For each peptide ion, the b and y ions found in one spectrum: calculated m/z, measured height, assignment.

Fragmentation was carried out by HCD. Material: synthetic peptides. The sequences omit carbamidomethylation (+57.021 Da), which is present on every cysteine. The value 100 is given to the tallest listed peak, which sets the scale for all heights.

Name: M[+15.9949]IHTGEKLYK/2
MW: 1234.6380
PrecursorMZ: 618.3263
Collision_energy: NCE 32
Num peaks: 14
147.113 100 y1+
261.127 12 b2+
310.176 60 y2+
398.186 24 b3+
423.260 12 y3+
488.267 68 y8++
545.273 12 b9++
685.297 12 b6+
737.419 28 y6+
813.392 16 b7+
838.467 48 y7+
926.476 20 b8+
975.526 48 y8+
1089.540 24 b9+

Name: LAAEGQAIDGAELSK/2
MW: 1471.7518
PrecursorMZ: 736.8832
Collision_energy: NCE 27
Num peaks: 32
147.113 7 y1+
185.128 63 b2+
234.145 23 y2+
256.166 43 b3+
347.229 15 y3+
385.208 30 b4+
442.230 6 b5+
476.271 14 y4+
516.272 1 y10++
544.783 5 y11++
547.309 5 y5+
570.288 21 b6+
604.330 38 y6+
609.304 7 y12++
641.325 21 b7+
644.823 37 y13++
680.341 11 y14++
719.357 89 y7+
754.409 9 b8+
832.441 74 y8+
869.436 6 b9+
903.478 99 y9+
926.458 1 b10+
997.495 3 b11+
1031.537 21 y10+
1088.558 100 y11+
1126.537 6 b12+
1217.601 36 y12+
1239.622 3 b13+
1288.638 27 y13+
1326.654 1 b14+
1359.675 4 y14+

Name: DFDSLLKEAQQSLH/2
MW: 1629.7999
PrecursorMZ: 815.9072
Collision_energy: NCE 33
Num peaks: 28
156.077 100 y1+
263.103 17 b2+
269.161 15 y2+
356.193 12 y3+
378.130 17 b3+
465.162 20 b4+
470.746 4 y8++
484.251 6 y4+
510.256 2 b9++
527.288 4 y9++
578.246 12 b5+
583.830 3 y10++
612.310 3 y5+
627.346 10 y11++
638.314 1 b11++
681.830 2 b12++
683.347 10 y6+
684.859 4 y12++
691.330 6 b6+
758.394 5 y13++
812.390 16 y7+
940.485 19 y8+
948.467 5 b8+
1019.504 4 b9+
1053.569 11 y9+
1147.563 3 b10+
1166.653 2 y10+
1253.685 1 y11+

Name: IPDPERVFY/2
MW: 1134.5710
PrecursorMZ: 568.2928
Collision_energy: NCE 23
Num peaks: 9
182.081 7 y1+
211.144 23 b2+
326.171 11 b3+
329.150 4 y2+
405.711 3 y6++
511.751 100 y8++
807.436 3 b7+
810.414 26 y6+
1022.494 13 y8+

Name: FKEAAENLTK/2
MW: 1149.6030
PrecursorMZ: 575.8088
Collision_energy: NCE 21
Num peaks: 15
147.113 8 y1+
248.160 8 y2+
276.171 87 b2+
361.245 2 y3+
405.213 25 b3+
475.287 7 y4+
476.250 8 b4+
502.275 35 y9++
547.287 8 b5+
604.330 9 y5+
675.367 17 y6+
746.404 30 y7+
875.447 100 y8+
903.457 4 b8+
1004.505 6 b9+

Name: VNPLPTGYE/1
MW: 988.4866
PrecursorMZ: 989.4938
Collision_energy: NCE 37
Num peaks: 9
148.060 7 y1+
214.119 100 b2+
311.124 13 y2+
311.171 17 b3+
368.145 4 y3+
469.193 8 y4+
566.246 41 y5+
679.330 3 y6+
776.383 1 y7+

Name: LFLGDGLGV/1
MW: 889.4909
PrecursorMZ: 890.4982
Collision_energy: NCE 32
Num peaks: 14
118.086 1 y1+
175.108 11 y2+
261.160 100 b2+
288.192 7 y3+
345.213 5 y4+
374.244 12 b3+
431.265 16 b4+
517.262 18 y6+
546.292 14 b5+
603.314 36 b6+
630.346 24 y7+
716.398 11 b7+
773.419 6 b8+
777.414 3 y8+

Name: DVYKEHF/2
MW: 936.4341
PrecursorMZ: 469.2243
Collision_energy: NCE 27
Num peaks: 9
166.086 41 y1+
215.103 4 b2+
303.145 100 y2+
378.166 45 b3+
386.685 82 b6++
432.188 23 y3+
506.261 5 b4+
635.304 54 b5+
772.362 42 b6+

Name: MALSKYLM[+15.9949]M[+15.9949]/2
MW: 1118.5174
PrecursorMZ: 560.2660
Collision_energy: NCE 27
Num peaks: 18
166.053 36 y1+
203.085 100 b2+
313.089 32 y2+
316.169 20 b3+
403.201 6 b4+
426.173 10 y3+
459.227 19 y7++
477.743 1 b8++
494.746 2 y8++
531.296 3 b5+
589.236 12 y4+
694.359 6 b6+
717.331 20 y5+
804.363 89 y6+
807.443 9 b7+
917.447 94 y7+
954.479 10 b8+
988.484 46 y8+

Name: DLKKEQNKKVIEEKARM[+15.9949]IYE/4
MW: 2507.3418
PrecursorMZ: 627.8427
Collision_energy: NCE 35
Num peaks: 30
148.060 100 y1+
229.118 11 b2+
311.124 48 y2+
357.213 3 b3+
371.708 1 b6++
442.270 1 b11+++
463.742 4 y7++
485.284 12 b12+++
492.777 15 b8++
556.825 15 b9++
570.996 3 b14+++
592.784 4 y9++
606.359 17 b10++
614.351 14 b5+
632.340 2 y15+++
646.709 7 b16+++
649.326 4 y10++
662.901 9 b11++
695.721 13 b17+++
698.861 5 y11++
718.053 12 y17+++
727.422 14 b12++
733.416 11 b18+++
742.409 5 b6+
760.751 9 y18+++
762.908 7 y12++
787.770 3 b19+++
798.381 11 y6+
984.547 3 b8+
1055.519 2 y8+

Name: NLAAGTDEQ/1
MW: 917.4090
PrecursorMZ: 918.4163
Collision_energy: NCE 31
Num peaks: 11
147.076 33 y1+
228.134 100 b2+
276.119 22 y2+
299.171 89 b3+
370.208 16 b4+
391.146 14 y3+
492.194 13 y4+
528.278 18 b6+
549.215 13 y5+
620.252 36 y6+
691.289 16 y7+